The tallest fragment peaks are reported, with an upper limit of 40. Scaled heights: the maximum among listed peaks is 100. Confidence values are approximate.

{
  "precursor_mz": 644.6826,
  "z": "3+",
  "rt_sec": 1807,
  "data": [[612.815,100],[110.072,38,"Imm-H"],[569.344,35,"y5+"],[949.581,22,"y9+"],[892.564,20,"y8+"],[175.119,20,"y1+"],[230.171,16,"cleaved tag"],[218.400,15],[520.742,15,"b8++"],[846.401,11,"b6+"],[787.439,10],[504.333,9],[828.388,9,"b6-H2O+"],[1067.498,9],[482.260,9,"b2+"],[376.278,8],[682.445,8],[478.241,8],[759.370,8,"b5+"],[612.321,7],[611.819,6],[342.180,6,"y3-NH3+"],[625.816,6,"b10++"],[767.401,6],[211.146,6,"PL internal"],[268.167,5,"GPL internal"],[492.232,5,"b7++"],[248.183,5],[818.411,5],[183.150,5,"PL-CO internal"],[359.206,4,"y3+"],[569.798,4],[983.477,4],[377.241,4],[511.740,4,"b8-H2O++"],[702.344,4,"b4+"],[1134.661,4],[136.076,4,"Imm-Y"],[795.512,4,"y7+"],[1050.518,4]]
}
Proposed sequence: (tmt)-HDGYGSHGPLLPLPSR
Est. probability: 99%
Runners-up: none
Modifications: a TMT 6/10/11-plex tag on the N-terminus | Chemical formula: C84[13C]4H135N24[15N]O24 | Theoretical neutral mass: 1931.0216 Da | Mass error: +2.2 ppm | Backbone bonds with an ion: 11 of 15 | Observed mass: 1931.026 Da

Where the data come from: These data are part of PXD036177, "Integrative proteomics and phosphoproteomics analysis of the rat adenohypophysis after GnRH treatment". This one is from Rattus norvegicus. Conditions of this sample: material: adenohypophysis; multiplexed conditions: negative control and GnRH (gonadorelin) treated. Digest: trypsin. Measured on Q Exactive HF (HCD).